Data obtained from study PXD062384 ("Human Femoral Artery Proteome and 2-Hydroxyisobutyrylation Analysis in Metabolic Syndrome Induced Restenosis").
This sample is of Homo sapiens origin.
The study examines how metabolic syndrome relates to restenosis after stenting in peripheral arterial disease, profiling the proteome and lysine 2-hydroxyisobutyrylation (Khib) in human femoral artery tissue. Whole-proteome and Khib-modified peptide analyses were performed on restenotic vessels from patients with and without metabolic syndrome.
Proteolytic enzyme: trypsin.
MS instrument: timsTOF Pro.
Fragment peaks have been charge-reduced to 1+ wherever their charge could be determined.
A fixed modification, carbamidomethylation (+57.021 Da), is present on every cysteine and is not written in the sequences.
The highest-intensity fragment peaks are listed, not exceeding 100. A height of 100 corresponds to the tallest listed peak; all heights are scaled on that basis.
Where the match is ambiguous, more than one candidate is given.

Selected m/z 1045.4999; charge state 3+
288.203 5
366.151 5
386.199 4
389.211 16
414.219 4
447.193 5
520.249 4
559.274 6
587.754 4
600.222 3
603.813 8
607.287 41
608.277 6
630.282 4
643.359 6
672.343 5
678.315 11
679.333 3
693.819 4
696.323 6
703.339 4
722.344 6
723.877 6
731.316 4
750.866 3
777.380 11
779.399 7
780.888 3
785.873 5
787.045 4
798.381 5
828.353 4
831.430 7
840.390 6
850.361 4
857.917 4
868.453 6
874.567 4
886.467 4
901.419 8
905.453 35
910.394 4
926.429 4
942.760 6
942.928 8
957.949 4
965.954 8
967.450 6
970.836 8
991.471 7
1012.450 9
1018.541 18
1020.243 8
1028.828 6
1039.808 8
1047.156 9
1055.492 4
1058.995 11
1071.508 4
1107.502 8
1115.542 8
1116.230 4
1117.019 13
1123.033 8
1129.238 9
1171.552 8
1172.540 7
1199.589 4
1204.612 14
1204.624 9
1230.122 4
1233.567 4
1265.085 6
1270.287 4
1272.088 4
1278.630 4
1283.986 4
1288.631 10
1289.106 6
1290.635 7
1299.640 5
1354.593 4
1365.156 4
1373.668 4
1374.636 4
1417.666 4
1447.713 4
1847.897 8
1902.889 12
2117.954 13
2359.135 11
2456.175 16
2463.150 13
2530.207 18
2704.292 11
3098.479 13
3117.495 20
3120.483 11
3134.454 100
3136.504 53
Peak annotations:
389.211  y3
520.249  y4
559.274  b5
607.287  y5
672.343  b6
678.315  y6
777.380  y7
857.917  y15-H2O++
901.419  b17++
905.453  y8
965.954  b18++
1018.541  y9
1039.808  p-NH3+++
1058.995  b19++
1115.542  b20++
1204.612  y10
1288.631  b12
1365.156  b25-NH3++
1373.668  b25++
1447.713  y12
2463.150  y22
Peptide matches:
- ITSQEISAAHSYNPSTNEWLQVASMNQK [highly likely, 90%]
Modified residues: none | Elemental formula: C134H208N38O47S | Theoretical neutral mass: 3133.4775 Da | Matched intensity: 27% | Cleavages seen: 13 of 27 | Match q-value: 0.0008 | Protein: Kelch-like protein 42 (KLHL42, Q9P2K6) | Residues: 263-290 | Protein's organism: Homo sapiens | Precursor neutral mass: 3133.478 Da | Residues whose order the peaks leave open: I1-E5, S7-Y12, N13-T16, N26-K28